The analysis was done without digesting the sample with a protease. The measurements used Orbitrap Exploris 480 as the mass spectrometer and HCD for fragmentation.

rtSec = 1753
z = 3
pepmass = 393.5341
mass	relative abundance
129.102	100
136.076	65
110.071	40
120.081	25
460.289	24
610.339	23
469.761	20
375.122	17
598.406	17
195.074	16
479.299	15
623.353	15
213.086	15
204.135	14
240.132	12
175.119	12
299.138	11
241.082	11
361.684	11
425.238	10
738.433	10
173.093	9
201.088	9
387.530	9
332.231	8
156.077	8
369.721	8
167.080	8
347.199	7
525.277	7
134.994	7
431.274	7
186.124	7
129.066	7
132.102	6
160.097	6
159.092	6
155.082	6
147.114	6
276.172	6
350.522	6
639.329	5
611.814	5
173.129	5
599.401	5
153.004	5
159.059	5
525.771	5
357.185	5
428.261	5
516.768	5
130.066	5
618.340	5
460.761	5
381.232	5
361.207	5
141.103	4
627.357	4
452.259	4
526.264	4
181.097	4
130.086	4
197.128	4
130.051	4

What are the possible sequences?
* [Gln->pyro-Glu]-QEAEKMFKGK [0.99]

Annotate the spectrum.
- immonium F, 120.081
- y1-H2O, 129.102
- y1-NH3, 130.086
- y1, 147.114
- y2-H2O, 186.124
- y2, 204.135
- a2, 213.086
- b2, 241.082
- y3, 332.231
- y6-NH3++, 361.207
- y6++, 369.721
- parent-H2O+++, 387.530
- y7-H2O++, 425.238
- y8++, 469.761
- y4, 479.299
- y9-H2O++, 525.277
- y9-NH3++, 525.771
- y5, 610.339
- y6, 738.433

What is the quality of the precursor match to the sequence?
The calculated m/z equals 393.5340; accordingly, the error equals +0.3 ppm.

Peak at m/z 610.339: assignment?
m/z 610.339 is y5: the last 5 residues (MFKGK), charge 1+.